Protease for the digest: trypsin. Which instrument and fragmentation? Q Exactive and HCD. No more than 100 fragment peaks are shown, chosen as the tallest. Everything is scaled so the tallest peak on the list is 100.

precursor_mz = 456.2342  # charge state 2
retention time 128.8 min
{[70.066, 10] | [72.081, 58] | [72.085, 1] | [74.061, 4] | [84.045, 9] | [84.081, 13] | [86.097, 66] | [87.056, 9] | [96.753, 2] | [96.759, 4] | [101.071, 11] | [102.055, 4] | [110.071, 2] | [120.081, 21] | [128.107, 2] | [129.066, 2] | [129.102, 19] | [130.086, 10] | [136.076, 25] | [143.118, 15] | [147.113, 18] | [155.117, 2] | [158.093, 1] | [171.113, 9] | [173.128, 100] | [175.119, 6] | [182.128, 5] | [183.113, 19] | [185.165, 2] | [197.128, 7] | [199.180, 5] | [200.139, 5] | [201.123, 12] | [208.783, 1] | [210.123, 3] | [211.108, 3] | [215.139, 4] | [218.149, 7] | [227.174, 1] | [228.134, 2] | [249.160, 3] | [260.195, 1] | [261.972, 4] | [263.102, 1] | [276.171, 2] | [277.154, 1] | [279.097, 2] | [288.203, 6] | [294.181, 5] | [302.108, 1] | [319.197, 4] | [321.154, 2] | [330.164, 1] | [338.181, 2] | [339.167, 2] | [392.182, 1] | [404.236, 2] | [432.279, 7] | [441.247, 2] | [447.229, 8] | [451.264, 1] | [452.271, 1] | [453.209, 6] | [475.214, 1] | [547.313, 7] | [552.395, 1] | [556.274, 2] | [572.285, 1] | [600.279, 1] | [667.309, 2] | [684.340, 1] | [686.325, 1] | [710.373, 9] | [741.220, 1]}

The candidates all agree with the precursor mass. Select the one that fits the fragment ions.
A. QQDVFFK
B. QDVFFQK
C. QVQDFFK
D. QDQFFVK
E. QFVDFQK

QVQDFFK, labeled C.

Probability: 99%
Assignments:
- immonium V, 72.08
- immonium Q-NH3, 84.05
- immonium K-NH3, 84.08
- a1, 101.07
- immonium F, 120.08
- y1-H2O, 129.10
- y1-NH3, 130.09
- y1, 147.11
- a2, 200.14
- b2-H2O, 210.12
- b2-NH3, 211.11
- b2, 228.13
- y2-H2O, 276.17
- y2-NH3, 277.15
- y2, 294.18
- b3-H2O, 338.18
- b3-NH3, 339.17
- y3, 441.25
- prec-H2O++, 447.23
- b4-H2O, 453.21
- y4, 556.27
- b5-H2O, 600.28
- y5-NH3, 667.31
- y5, 684.34